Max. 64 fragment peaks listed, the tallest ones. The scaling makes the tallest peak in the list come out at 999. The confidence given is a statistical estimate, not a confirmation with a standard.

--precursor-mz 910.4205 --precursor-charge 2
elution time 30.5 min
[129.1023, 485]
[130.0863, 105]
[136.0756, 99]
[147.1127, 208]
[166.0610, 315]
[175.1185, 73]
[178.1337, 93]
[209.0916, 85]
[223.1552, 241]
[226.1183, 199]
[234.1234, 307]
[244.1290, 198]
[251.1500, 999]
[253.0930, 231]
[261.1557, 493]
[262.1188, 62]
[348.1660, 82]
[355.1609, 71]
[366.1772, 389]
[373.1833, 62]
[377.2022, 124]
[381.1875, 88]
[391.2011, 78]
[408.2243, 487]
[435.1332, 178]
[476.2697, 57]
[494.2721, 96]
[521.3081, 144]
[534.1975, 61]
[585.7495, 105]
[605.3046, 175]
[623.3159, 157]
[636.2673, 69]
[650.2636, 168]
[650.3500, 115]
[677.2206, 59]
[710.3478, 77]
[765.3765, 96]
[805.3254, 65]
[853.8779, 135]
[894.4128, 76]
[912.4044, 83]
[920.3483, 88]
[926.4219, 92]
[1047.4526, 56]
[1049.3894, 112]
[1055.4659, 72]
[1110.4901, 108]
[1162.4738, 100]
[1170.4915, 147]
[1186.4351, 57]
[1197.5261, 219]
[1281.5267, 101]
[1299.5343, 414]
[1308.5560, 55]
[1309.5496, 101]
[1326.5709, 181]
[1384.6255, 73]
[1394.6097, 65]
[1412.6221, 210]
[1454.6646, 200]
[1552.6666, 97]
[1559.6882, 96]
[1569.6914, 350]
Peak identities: 251.15: b2; 261.16: y2; 408.22: y3; 129.10: y1-H2O; 1299.53: b11; 366.18: b3; 1569.69: y13; 234.12: int. FN-CO; 223.16: a2; 253.09: int. HD; 1197.53: y10; 1412.62: b12; 147.11: y1; 1454.66: y12; 244.13: y2-NH3; 1326.57: y11; 605.30: b5-H2O; 623.32: b5; 1170.49: b10; 521.31: y4; 853.88: y14^2+; 650.35: y5; 1110.49: y9; 130.09: y1-NH3; 585.75: b10^2+; 1281.53: b11-H2O; 1309.55: y11-NH3; 1552.67: y13-NH3; 494.27: b4; 765.38: y6; 1559.69: b13; 926.42: b8; 381.19: int. HDK; 348.17: b3-H2O; 391.20: y3-NH3; 710.35: b6; 894.41: y7; 1384.63: a12; 1055.47: b9; 1394.61: b12-H2O; 262.12: int. FN; 1308.56: y11-H2O
Plausible peptides:
1) LHDKESSEEDEIFNK - 99%
Monoisotopic mass: 1818.8272 Da
Mass error: -0.4 ppm
Intensity explained: 78%

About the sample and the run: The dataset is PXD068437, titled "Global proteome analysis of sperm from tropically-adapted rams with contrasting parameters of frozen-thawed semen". Organism(s): Ovis aries. Conditions of this sample: strain: hair sheep. Proteins were digested with trypsin. Analysis was carried out on Q Exactive Plus.